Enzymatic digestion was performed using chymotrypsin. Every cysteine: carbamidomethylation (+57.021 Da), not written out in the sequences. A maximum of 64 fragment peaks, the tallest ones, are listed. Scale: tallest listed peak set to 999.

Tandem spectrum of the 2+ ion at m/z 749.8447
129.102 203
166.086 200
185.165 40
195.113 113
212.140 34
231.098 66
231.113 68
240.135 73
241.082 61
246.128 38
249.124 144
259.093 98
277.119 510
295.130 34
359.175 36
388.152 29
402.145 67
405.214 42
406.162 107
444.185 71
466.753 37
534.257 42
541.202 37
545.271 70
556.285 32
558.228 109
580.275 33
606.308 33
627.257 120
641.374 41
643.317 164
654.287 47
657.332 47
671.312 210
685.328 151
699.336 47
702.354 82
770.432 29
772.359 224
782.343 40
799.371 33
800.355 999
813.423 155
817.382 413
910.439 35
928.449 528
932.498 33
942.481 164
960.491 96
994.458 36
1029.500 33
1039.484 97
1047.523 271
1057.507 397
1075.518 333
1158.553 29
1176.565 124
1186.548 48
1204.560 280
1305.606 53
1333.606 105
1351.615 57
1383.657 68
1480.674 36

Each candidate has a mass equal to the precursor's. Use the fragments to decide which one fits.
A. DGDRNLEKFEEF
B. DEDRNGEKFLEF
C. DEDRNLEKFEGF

Option: A; peptide: DGDRNLEKFEEF. Count the b and y ions that match: 13 for A, 5 for B and 3 for C.

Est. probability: 0.99
Peaks accounted for: y1+ (166.086), y2+ (295.130), y5+ (699.336), y9++ (606.308), y11+ (1383.657), b4+ (444.185), b5+ (558.228), b6+ (671.312), b7+ (800.355), b8+ (928.449), b9+ (1075.518), b10+ (1204.560), b11+ (1333.606), y2-H2O+ (277.119), y3-H2O+ (406.162), b5-NH3+ (541.202), b6-NH3+ (654.287), b7-H2O+ (782.343), b8-H2O+ (910.439), b9-H2O+ (1057.507), b10-H2O+ (1186.548), a6+ (643.317), a7+ (772.359), a9+ (1047.523), a10+ (1176.565), a11+ (1305.606), EE-CO internal (231.098), EE-H2O internal (241.082), EE internal (259.093), EKF internal (405.214), EKFE internal (534.257)